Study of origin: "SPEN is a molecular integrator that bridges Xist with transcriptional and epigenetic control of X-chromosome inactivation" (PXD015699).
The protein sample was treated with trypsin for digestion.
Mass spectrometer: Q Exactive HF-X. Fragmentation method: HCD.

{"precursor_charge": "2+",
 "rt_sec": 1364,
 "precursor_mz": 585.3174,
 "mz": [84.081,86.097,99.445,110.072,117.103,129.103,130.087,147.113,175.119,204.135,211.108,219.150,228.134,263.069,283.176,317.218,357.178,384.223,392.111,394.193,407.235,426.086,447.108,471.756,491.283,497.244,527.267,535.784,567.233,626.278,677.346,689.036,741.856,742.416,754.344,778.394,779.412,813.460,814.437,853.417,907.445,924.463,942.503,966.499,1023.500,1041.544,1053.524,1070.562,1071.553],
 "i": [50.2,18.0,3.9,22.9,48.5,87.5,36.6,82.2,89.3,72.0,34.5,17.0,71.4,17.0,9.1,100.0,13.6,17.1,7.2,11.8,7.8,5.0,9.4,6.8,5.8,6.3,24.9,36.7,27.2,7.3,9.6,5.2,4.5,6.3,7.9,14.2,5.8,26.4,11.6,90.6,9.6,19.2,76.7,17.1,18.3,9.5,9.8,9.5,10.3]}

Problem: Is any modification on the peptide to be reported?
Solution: No.

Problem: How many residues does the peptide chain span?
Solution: It contains 11 residues.

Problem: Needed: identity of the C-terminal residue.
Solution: K = lysine.

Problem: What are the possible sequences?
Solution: VQEARPGDLGK (prob. 0.99)

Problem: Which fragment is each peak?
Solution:
  147.11 y1
  204.14 y2
  317.22 y3
  742.42 y7
  813.46 y8
  407.24 y8 2+
  942.50 y9
  471.76 y9 2+
  1070.56 y10
  535.78 y10 2+
  228.13 b2
  357.18 b3
  853.42 b8
  966.50 b9
  129.10 y1-H2O
  130.09 y1-NH3
  527.27 y10-NH3 2+
  211.11 b2-NH3
  84.08 imm. K-NH3
  86.10 imm. L/I